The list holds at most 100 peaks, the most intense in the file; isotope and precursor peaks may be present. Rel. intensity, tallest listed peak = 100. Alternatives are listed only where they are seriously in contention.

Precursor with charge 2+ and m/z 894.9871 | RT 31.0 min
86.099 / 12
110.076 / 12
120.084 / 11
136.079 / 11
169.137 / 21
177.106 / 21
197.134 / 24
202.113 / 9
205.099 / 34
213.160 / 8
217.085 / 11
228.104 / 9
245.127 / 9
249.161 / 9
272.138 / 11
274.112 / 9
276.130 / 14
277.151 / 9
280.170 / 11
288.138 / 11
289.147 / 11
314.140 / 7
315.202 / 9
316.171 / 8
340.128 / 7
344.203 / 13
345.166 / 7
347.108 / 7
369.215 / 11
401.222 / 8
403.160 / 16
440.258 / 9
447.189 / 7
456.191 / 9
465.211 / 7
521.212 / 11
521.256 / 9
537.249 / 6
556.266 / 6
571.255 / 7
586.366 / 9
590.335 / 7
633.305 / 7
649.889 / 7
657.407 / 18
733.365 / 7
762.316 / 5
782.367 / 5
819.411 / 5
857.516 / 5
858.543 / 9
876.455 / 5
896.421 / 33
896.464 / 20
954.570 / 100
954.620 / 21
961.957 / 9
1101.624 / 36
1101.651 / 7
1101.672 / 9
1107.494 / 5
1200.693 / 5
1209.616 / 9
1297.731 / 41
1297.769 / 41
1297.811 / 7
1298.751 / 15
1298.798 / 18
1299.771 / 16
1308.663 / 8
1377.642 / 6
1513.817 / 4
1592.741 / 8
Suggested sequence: GFASEPVFPSLAALINR
Confidence: confident, 99%
Other contenders: -
Modifications: none; Chemical formula: C83H129N21O23; Error: +1.5 ppm; Matched intensity: 33%; Bonds covered: 9 of 16; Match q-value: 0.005; Neutral mass: 1787.960 Da; Order taken from the database: G1-F2, S4-E5, S10-L11, A13-R17
Fragment matches:
586.37: y5
657.41: y6
857.52: y8
954.57: y9
1101.65: y10
1200.69: y11
1297.77: y12
1513.82: y14
205.10: b2
276.13: b3
272.14: y2-NH3
571.26: b6-H2O
177.11: a2
369.22: internal-PSLA
86.10: immonium L/I
120.08: immonium F

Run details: Material from Schistosoma haematobium was analysed. Adult/egg ES from 72 h serum-free Basch culture, tegument by freeze/thaw/vortex, SEA by urea/SDS lysis; OFFGEL fractionation (24 fractions) or in-solution trypsin digest; C18 nanoLC, TripleTOF 5600 DDA (IDA, top 20). Protease for the digest: trypsin. The data come from TripleTOF 5600.